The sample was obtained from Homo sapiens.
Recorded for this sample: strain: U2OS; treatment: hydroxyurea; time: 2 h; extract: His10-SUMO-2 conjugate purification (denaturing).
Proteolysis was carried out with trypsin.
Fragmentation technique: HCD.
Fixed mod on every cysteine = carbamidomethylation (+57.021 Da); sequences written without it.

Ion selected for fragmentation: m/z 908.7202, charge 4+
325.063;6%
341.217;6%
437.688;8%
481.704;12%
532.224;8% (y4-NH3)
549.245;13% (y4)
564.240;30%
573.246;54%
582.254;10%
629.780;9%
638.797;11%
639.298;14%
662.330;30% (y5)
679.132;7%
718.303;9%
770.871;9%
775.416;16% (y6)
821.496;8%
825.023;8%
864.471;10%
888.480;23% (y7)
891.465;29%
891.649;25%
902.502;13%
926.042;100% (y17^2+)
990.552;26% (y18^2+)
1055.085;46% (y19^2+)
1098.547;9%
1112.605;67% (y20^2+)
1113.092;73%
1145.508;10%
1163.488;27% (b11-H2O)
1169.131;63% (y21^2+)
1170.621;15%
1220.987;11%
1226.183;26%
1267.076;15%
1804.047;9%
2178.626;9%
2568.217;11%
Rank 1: QQQDFSASSTTILDEEPIVNRGLAAALLLCQNK selected as M+1 (confidence 0.90)
Modifications: only the fixed ones
Formula: C155H256N44O54S
Explained intensity: 47%
From protein: U4/U6.U5 tri-snRNP-associated protein 1 (SART1, O43290)
Taxon: Homo sapiens
Neutral mass: 3630.852 Da (M+1 peak)
Residues whose order the peaks leave open: Q1-I12, P17-A26, C30-K33